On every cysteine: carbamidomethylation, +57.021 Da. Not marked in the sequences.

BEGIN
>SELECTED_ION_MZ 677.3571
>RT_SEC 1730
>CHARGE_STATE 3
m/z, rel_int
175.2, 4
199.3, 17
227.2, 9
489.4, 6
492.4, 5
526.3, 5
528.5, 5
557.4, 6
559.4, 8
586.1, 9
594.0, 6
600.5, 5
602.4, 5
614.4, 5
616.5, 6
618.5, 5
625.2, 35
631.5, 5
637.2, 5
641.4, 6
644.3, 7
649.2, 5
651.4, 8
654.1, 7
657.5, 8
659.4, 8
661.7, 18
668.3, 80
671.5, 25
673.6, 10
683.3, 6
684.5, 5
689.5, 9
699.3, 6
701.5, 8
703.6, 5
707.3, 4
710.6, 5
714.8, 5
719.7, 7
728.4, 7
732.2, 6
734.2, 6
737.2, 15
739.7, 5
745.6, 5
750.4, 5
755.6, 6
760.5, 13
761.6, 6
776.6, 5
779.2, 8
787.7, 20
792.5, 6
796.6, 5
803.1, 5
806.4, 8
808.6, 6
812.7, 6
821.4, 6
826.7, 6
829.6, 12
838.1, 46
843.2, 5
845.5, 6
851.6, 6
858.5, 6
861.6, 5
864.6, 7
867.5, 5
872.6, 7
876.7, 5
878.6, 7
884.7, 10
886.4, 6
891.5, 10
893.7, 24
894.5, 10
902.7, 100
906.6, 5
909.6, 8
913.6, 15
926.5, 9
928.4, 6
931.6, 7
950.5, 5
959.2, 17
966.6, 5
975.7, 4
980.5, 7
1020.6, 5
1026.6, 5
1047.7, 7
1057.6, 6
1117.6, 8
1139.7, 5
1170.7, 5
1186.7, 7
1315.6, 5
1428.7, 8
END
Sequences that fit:
* LLETTARQPEMAAELQTK: almost certain
Modifications: none | Molecular formula: C86H148N24O30S | Precursor mass error: -0.9 ppm | Share of listed intensity explained: 35% | Measured neutral mass: 2029.049 Da
Assigned peaks: [(199.3, "a_2"), (227.2, "b_2"), (489.4, "y_4"), (618.5, "y_5"), (689.5, "y_6"), (701.5, "y_12 2+"), (737.2, "y_13 2+"), (760.5, "y_7"), (761.6, "y_7 M+1"), (787.7, "y_14 2+"), (838.1, "y_15 2+"), (891.5, "y_8"), (893.7, "y_16-H2O 2+"), (902.7, "y_16 2+"), (913.6, "b_8"), (959.2, "y_17 2+"), (1020.6, "y_9"), (1117.6, "y_10"), (1139.7, "b_10")]

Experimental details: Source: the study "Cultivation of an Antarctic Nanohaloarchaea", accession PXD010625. Recorded for this sample: run type: fraction series; organism: Candidatus Nanohaloarchaeum antarcticus with Halorubrum lacusprofundi (enrichment co-culture); material: cells (whole cell protein extract); extract: SDS-PAGE gel slice, in-gel trypsin digest; fraction: gel slice below 52 kDa. The proteins had been digested by trypsin. MS/MS acquired on Orbitrap Fusion Lumos. The fragment scans are low resolution (about ±0.5 m/z).